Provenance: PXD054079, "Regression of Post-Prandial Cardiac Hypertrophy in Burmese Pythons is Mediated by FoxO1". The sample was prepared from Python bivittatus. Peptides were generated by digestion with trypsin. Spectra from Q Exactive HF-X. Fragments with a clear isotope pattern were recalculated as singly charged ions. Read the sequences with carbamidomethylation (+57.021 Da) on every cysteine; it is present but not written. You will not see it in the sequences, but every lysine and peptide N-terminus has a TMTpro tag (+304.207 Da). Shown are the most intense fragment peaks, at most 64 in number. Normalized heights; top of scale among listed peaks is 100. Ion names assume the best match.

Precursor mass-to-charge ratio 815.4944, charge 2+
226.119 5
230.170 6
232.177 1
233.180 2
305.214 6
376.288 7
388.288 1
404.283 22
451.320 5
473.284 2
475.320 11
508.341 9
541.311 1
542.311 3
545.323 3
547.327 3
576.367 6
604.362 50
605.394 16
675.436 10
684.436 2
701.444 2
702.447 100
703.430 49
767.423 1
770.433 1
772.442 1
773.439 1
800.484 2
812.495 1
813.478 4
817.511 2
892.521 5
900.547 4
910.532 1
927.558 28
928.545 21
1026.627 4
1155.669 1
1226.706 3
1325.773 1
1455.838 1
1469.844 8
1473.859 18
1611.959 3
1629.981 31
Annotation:
ion	m/z
y1	451.320
y2	508.341
y3	605.394
y4	702.447
y6	927.558
y7	1026.627
y8	1155.669
y9	1226.706
b1	404.283
b2	475.320
b3	604.362
b4	703.430
b5	800.484
b6	928.545
y4-H2O	684.436
y5-NH3	813.478
b6-H2O	910.532
a1	376.288
a3	576.367
a4	675.436
a6	900.547
p	1629.981
int(PQ)	226.119
whole tag	305.214
Assignment: VAEVPQPPGK
How sure: 99%
Competing matches: -
Modified residues: only the fixed ones
Precursor error: -0.3 ppm
Intensity explained: 85%
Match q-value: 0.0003
Order taken from the database: none